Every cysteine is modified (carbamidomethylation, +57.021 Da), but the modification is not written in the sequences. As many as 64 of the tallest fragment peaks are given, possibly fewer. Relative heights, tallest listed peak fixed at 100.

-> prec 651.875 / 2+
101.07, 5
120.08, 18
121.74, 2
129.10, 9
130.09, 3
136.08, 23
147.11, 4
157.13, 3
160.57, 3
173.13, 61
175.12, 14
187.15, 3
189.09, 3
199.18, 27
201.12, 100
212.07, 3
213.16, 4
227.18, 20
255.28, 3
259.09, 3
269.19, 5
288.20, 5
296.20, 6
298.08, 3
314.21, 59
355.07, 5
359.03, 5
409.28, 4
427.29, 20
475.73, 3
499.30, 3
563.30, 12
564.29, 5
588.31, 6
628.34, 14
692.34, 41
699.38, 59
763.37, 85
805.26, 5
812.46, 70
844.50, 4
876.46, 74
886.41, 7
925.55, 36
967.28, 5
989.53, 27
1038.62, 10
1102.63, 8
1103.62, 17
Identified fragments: {"y1": 175.12, "y2": 288.20, "y4": 563.30, "y5": 692.34, "y6": 763.37, "y7": 876.46, "y9": 1102.63, "b2": 201.12, "b3": 314.21, "b4": 427.29, "y4-CH4SO": 499.30, "y5-CH4SO": 628.34, "y6-CH4SO": 699.38, "y7-CH4SO": 812.46, "y8-CH4SO": 925.55, "b3-H2O": 296.20, "b4-H2O": 409.28, "a2": 173.13, "internal LL-CO": 199.18, "internal VL": 213.16, "internal LL": 227.18, "Q immonium": 101.07}
Rank 1: TVLLLAEQM[Oxidation]LR [99%]
Matched intensity: 80%
Bond coverage: 8 of 10
Protein: non-specific serine/threonine protein kinase (Dmel\CG2577, Q9VYN5)
Location: 112-122
Protein's organism: Drosophila melanogaster
Measured neutral mass: 1301.735 Da
Residues whose order the peaks leave open: T1-V2, Q8-M9

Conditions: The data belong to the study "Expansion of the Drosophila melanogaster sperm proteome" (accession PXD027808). The biological material was derived from Drosophila melanogaster. Sample conditions: strain: w1118; material: sperm from seminal vesicles; time: 7 days old; medium: cornmeal medium. Proteolysis was carried out with trypsin. Source instrument: Q Exactive.